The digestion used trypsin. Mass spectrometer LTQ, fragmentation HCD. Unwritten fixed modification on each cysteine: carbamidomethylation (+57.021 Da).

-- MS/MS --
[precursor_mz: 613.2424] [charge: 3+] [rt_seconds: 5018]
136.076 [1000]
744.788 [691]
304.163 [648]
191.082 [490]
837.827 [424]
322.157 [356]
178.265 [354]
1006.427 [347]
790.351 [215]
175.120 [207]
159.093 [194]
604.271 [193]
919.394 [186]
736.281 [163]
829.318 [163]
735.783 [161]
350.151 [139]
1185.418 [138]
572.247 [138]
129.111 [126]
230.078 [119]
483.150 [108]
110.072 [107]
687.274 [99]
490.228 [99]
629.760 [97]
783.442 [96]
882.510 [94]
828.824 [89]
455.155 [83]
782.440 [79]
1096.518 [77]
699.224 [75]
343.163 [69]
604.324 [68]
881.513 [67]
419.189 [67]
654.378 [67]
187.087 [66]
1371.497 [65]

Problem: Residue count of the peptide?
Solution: It has 14 residues.

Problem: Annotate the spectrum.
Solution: 175.12 -> y1 +R | 304.16 -> y2 +E | 419.19 -> y3 +D | 490.23 -> y4 +A | 604.27 -> y5 +N | 790.35 -> y6 +W | 919.39 -> y7 +E | 1006.43 -> y8 +S | 572.25 -> y9++ +H | 629.76 -> y10++ +D | 687.27 -> y11++ +D | 744.79 -> y12++ +D | 837.83 -> y13++ +W | 350.15 -> b2 +YW | 735.78 -> y12-H2O++ | 736.28 -> y12-NH3++ | 828.82 -> y13-H2O++ | 829.32 -> y13-NH3++ | 322.16 -> a2 | 455.16 -> int DDHS | 483.15 -> int DDDH | 110.07 -> Imm-H | 136.08 -> Imm-Y | 159.09 -> Imm-W

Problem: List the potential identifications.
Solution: YWDDDHSEWNADER, 0.99

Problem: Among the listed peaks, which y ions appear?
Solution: y1, y2, y3, y4, y5, y6, y7, y8, y9, y10, y11, y12 and y13.